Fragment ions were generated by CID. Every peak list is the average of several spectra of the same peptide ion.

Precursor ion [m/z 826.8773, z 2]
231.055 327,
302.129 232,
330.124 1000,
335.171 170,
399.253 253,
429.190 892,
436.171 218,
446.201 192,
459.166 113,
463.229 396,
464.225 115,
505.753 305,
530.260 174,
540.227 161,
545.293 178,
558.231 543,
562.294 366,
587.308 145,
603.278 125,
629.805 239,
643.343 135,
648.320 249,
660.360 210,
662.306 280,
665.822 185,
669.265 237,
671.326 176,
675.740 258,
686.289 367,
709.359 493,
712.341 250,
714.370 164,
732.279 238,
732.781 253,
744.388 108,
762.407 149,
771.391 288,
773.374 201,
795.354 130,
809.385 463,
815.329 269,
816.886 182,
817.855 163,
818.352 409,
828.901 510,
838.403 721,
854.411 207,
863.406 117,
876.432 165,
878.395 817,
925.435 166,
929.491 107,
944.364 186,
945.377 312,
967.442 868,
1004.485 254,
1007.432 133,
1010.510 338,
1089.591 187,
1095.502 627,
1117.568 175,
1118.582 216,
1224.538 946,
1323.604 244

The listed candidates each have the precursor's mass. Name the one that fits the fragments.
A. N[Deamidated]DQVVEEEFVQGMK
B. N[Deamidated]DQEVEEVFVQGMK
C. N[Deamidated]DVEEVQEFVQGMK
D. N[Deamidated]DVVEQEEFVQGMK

(D)
Matched fragment ions of the b and y series: 10 for A, 6 for B, 12 for C and 17 for D.

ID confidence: 99%
Peaks accounted for: 335.171: y3 | 463.229: y4 | 562.294: y5 | 709.359: y6 | 838.403: y7 | 967.442: y8 | 1095.502: y9 | 1224.538: y10 | 1323.604: y11 | 662.306: y11 2+ | 231.055: b2 | 330.124: b3 | 429.190: b4 | 558.231: b5 | 686.289: b6 | 815.329: b7 | 944.364: b8 | 446.201: y4-NH3 | 540.227: b5-H2O | 669.265: b6-NH3 | 302.129: a3 | 817.855: precursor-H2O 2+ | 818.352: precursor-NH3 2+ | 464.225: y4 M+1